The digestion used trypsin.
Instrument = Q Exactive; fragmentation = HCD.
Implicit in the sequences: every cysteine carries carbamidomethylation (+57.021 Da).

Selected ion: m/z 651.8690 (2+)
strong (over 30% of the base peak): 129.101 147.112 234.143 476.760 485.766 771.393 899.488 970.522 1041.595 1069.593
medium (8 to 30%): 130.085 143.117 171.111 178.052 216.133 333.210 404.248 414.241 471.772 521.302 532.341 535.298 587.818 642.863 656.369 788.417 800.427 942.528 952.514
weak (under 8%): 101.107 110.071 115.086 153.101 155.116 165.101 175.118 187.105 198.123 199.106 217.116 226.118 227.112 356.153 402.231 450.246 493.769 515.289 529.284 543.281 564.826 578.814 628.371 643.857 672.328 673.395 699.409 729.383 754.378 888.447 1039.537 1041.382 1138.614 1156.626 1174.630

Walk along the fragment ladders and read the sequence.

From precursor m/z 651.8690 and charge 2+, the neutral mass comes to 1301.723 Da.

The y-ion series, read from the C-terminus, with a start of 19.018 (water plus a proton):
y1 147.112: +128.094 = K
y2 234.143: +87.031 = S
y3 333.210: +99.067 = V
y4 404.248: +71.038 = A
y5 532.341: +128.093 = K
Delta (MH+ - last y): 770.39 = a gap (residues unknown)

b series read N-terminus first; origin at a proton (1.007):
b2 171.111: +170.104 = a mass that would fit A + V, or G + L/I
b4 414.241: +243.130 = a mass that would fit D + K, or R + S
b5 543.281: +129.040 = E
b6 656.369: +113.088 = L/I
b7 771.393: +115.024 = D
b8 899.488: +128.095 = K
b9 970.522: +71.034 = A
b10 1069.593: +99.071 = V
b11 1156.626: +87.033 = S
From the final b ion to the full peptide (MH+, water subtracted): 128.09 = K

Partial sequence: <170.104><243.130>ELDKAVSK. Read L as L or I.

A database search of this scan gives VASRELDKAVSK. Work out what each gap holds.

170.104 Da is VA, whose residues add up to 170.106.
243.130 Da is SR, whose residues add up to 243.133.
Its calculated mass is 1301.730 Da, and the precursor gives 1301.723.

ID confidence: 99%
Marked peaks: 101.11 = immonium K, 129.10 = y1-H2O, 130.09 = y1-NH3, 143.12 = a2, 147.11 = y1, 153.10 = b2-H2O, 171.11 = b2, 187.11 = int. VS, 216.13 = y2-H2O, 217.12 = y2-NH3, 234.14 = y2, 333.21 = y3, 404.25 = y4, 414.24 = b4, 450.25 = b8²⁺, 476.76 = b9-H2O²⁺, 485.77 = b9²⁺, 515.29 = a5, 532.34 = y5, 535.30 = b10²⁺, 543.28 = b5, 578.81 = b11²⁺, 628.37 = a6, 642.86 = p-H2O²⁺, 656.37 = b6, 771.39 = b7, 899.49 = b8, 942.53 = a9, 952.51 = b9-H2O, 970.52 = b9, 1041.60 = a10, 1069.59 = b10, 1138.61 = b11-H2O, 1156.63 = b11